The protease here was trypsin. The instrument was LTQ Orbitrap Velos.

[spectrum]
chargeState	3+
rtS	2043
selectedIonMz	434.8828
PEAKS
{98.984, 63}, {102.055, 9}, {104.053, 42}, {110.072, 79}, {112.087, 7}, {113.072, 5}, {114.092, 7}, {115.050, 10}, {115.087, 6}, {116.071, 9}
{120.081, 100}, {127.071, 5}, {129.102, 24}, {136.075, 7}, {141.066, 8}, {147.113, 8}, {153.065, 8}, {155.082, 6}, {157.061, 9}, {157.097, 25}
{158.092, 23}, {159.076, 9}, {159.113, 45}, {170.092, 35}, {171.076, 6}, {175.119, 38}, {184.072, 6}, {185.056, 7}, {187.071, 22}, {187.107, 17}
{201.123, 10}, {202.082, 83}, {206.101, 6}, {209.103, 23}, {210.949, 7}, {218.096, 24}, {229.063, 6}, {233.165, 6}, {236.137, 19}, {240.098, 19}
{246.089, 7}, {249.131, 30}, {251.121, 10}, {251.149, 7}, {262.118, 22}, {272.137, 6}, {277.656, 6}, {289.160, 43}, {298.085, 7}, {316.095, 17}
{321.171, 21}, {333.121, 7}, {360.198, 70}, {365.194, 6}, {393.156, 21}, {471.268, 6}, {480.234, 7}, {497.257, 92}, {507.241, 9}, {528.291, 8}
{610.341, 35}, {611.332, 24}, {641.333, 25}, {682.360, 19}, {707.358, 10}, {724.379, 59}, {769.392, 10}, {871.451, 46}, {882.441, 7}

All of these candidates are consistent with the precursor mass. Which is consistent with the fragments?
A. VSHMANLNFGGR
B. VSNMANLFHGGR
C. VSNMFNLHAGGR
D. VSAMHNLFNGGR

C - VSNMFNLHAGGR. For the b and y ions, the match counts are 3 for A, 4 for B, 9 for C and 3 for D.

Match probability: 99%
Ions assigned: 175.119 y1; 289.160 y3; 360.198 y4; 497.257 y5; 249.131 y5^2+; 610.341 y6; 724.379 y7; 871.451 y8; 187.107 b2; 158.092 y1-NH3; 272.137 y3-NH3; 480.234 y5-NH3; 707.358 y7-NH3; 159.113 a2; 115.050 internal-GG; 184.072 internal-SN-H2O; 202.082 internal-SN; 209.103 internal-HA; 218.096 internal-NM-CO; 246.089 internal-NM; 251.149 internal-LH; 262.118 internal-FN; 333.121 internal-SNM; 365.194 internal-NLH; 393.156 internal-NMF; 104.053 immonium M; 110.072 immonium H; 112.087 immonium R-NH3; 120.081 immonium F